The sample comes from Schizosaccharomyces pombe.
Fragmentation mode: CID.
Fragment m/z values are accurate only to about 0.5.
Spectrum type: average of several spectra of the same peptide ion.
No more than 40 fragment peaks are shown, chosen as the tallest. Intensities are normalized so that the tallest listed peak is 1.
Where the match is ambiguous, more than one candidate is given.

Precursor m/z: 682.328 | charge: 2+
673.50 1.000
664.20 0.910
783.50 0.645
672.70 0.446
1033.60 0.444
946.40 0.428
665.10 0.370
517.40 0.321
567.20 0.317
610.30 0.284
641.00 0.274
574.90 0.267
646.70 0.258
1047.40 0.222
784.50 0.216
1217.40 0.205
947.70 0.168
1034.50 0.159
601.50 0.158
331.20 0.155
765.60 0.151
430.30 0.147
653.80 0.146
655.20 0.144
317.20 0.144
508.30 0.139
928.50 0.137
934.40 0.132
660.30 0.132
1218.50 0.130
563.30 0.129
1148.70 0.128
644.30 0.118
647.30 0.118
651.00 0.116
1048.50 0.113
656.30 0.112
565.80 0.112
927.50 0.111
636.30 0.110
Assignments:
m/z 317.20: y3
m/z 331.20: b4
m/z 430.30: y4
m/z 517.40: y9++
m/z 563.30: b6-H2O
m/z 567.20: y5
m/z 574.90: y10++
m/z 610.30: y11++
m/z 653.80: y12++
m/z 664.20: b7-H2O
m/z 665.10: b7-H2O iso1
m/z 673.50: precursor-H2O++
m/z 783.50: y7
m/z 784.50: y7 iso1
m/z 928.50: y8-H2O
m/z 934.40: b9
m/z 946.40: y8
m/z 1033.60: y9
m/z 1034.50: y9 iso1
m/z 1047.40: b10
m/z 1048.50: b10 iso1
m/z 1148.70: y10
m/z 1217.40: b12
m/z 1218.50: b12 iso1
Peptide candidates:
#1 GSADSYTDHIGLK, 99%
Modified residues: none | Monoisotopic mass: 1362.6416 Da | Explained intensity: 73% | Backbone bonds with an ion: 10 of 12 | Protein: Uncharacterized protein C18.17c (SPCC18.17c, O74867) | Location: 261-273 | Order not shown by the fragments: T7-D8, G11-L12